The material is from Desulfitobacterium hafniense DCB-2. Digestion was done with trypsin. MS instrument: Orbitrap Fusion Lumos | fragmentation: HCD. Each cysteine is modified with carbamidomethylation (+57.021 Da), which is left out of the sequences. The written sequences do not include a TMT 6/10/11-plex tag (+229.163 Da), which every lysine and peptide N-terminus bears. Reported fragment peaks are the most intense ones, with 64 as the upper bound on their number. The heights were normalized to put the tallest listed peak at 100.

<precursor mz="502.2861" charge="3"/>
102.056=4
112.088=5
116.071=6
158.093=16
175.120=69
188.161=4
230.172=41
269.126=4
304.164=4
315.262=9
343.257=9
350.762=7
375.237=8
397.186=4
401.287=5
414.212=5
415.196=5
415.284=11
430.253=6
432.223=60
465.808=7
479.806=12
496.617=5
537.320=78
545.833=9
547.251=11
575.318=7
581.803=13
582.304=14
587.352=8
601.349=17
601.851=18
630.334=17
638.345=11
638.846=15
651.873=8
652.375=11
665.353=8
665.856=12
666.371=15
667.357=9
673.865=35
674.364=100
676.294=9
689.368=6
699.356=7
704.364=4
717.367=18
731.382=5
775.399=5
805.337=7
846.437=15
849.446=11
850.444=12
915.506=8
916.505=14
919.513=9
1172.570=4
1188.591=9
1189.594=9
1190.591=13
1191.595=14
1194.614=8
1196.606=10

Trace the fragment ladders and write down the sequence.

From precursor m/z 502.2861 and charge 3+, the neutral mass comes to 1503.836 Da.

Start at 19.018 (water plus a proton) and follow the y series from the C-terminus:
y1 175.120: +156.102 = R
y2 304.164: +129.044 = E
y3 432.223: +128.059 = Q
y4 547.251: +115.028 = D
y5 676.294: +129.043 = E
y6 805.337: +129.043 = E
What remains between the final y ion and the whole peptide (MH+)? 699.51 = a gap that could be K(+229.16) + L/I, after taking off the terminal +229.16

Combined: [699.51]EEDQER. These steps give only the mass of each gap.

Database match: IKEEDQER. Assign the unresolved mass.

699.51: [TMT6plex]-IK[TMT6plex], 699.505 by calculation
Whole peptide: calculated 1503.830 Da, measured 1503.836.

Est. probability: 0.99
Peak labels:
- immonium E, 102.056
- immonium R-NH3, 112.088
- y1-NH3, 158.093
- y1, 175.120
- whole tag, 230.172
- y2, 304.164
- a1, 315.262
- b1, 343.257
- b2^2+, 350.762
- y3-H2O, 414.212
- y3-NH3, 415.196
- b3^2+, 415.284
- y3, 432.223
- b4^2+, 479.806
- precursor-NH3^3+, 496.617
- b5^2+, 537.320
- y4, 547.251
- y7^2+, 581.803
- y7^2+ isotope, 582.304
- b6^2+, 601.349
- b6^2+ isotope, 601.851
- y5, 676.294
- internal KEED, 731.382
- y6, 805.337